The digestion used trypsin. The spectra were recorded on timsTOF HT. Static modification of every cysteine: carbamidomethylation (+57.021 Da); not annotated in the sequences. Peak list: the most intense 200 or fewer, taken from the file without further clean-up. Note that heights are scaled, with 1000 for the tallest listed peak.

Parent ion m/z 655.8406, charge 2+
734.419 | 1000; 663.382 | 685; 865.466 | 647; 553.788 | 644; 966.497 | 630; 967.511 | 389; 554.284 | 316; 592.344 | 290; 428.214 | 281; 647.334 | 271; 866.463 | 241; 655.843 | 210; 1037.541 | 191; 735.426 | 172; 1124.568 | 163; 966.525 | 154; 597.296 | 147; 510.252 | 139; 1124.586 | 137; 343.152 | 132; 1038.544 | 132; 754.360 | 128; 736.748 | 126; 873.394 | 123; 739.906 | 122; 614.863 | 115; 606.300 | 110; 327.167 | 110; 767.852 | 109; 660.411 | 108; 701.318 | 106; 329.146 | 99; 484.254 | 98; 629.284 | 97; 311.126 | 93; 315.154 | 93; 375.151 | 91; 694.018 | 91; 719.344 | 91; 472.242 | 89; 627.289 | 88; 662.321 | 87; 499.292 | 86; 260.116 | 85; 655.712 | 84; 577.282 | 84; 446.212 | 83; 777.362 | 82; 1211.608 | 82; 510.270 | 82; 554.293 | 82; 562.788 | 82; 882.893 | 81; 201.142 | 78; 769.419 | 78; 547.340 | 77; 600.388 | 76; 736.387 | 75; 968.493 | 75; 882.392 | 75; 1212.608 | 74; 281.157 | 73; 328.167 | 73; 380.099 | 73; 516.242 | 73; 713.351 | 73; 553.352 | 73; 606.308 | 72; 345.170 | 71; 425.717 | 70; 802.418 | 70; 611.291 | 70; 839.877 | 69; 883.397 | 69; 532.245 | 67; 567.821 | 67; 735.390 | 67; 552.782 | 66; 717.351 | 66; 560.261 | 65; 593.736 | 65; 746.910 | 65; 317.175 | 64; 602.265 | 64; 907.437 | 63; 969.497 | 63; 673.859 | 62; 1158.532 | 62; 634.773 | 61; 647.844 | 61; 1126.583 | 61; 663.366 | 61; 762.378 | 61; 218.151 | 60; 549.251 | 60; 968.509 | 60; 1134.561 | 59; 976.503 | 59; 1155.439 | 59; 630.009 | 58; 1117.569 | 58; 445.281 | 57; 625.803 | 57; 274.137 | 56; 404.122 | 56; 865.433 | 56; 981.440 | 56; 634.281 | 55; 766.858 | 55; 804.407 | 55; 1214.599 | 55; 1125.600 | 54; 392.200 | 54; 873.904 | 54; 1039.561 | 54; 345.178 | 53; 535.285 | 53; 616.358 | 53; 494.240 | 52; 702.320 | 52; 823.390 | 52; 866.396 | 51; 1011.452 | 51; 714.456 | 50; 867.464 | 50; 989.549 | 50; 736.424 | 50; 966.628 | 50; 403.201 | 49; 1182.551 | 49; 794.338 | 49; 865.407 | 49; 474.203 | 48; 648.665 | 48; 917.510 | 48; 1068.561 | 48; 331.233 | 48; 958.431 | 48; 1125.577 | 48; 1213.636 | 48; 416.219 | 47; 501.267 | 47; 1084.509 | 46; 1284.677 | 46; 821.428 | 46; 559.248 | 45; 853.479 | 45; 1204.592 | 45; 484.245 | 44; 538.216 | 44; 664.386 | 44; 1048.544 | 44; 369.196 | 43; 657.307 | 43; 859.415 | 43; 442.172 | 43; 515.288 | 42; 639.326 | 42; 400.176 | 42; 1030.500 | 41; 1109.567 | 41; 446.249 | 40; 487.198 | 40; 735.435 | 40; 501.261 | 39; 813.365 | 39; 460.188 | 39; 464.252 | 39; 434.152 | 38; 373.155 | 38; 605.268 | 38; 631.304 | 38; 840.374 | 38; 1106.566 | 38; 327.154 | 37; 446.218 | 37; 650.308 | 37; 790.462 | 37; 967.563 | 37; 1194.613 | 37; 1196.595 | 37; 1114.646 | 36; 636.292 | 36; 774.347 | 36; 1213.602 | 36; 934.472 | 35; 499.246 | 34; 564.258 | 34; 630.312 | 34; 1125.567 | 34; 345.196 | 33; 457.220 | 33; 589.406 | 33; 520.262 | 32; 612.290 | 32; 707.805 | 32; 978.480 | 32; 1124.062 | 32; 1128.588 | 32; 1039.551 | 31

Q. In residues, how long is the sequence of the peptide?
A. Its length is 13 residues.

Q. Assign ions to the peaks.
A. 218.151 = y2, 331.233 = y3, 445.281 = y4, 592.344 = y5, 663.382 = y6, 734.419 = y7, 865.466 = y8, 966.497 = y9, 1037.541 = y10, 1124.586 = y11, 562.788 = y11++, 1211.608 = y12, 606.308 = y12++, 274.137 = b3, 345.178 = b4, 446.218 = b5, 719.344 = b8, 866.396 = b9, 510.270 = y10-H2O++, 1106.566 = y11-H2O, 553.788 = y11-H2O++, 597.296 = y12-H2O++, 327.167 = b4-H2O, 428.214 = b5-H2O, 559.248 = b6-H2O, 701.318 = b8-H2O, 647.334 = precursor-NH3++, 655.843 = precursor++, 554.293 = y11-H2O++ 13C, 664.386 = y6 13C, 702.320 = b8-H2O 13C, 735.426 = y7 13C, 736.424 = y7 13C2, 866.463 = y8 13C, 867.464 = y8 13C2, 1038.544 = y10 13C, 1039.551 = y10 13C2, 1212.608 = y12 13C, 1213.602 = y12 13C2

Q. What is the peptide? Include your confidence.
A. VSSATMAAFNIAK, confident